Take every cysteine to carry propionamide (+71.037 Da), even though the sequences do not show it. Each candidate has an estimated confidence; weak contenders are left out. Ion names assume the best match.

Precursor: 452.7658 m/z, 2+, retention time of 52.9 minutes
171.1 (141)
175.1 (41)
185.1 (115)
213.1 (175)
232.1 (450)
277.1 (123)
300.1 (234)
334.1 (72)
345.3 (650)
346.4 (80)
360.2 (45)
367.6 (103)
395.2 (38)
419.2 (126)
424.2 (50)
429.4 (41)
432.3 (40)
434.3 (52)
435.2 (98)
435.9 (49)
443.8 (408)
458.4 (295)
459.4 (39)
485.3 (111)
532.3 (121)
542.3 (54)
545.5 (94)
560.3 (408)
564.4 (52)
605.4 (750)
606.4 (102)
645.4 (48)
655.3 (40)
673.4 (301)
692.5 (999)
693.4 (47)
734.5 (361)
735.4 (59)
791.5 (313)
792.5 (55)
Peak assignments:
b2 171.1
y1 175.1
y2 232.1
b3 300.1
y3 345.3
y6++ 367.6
prec-H2O++ 443.8
y4 458.4
y4 iso1 459.4
a5 532.3
b5-H2O 542.3
b5 560.3
y5 605.4
y5 iso1 606.4
a6 645.4
b6-H2O 655.3
b6 673.4
y6 734.5
y6 iso1 735.4
y7 791.5
y7 iso1 792.5
Best hit: LGEFLIGR, probability 99%
Molecular formula: C42H69N11O11
Theoretical neutral mass: 903.5178 Da
Mass error: -0.8 ppm
Intensity explained: 67%
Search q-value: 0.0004
Residues whose order the peaks leave open: none

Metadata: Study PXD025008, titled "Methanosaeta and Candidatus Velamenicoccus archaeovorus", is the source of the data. Metaproteomics of a methanogenic limonene-degrading enrichment culture containing Methanosaeta and the Omnitrophica (OP3) epibiont Candidatus Velamenicoccus archaeovorus, to study its predatory metabolism. Two replicate cultures were split by differential centrifugation into three cell fractions (10kS cells, 100S aggregates, 100S cells), each separated by SDS-PAGE into 10 gel slices. Sample details: run type: fraction series; organism: Methanosaeta and Candidatus Velamenicoccus archaeovorus (enrichment culture); material: cells; medium: methanogenic medium with limonene as carbon source; fraction: gel slice 10. Digested with trypsin. Instrument: LTQ Orbitrap Velos; fragmentation: CID. Fragment m/z values are accurate only to about 0.5.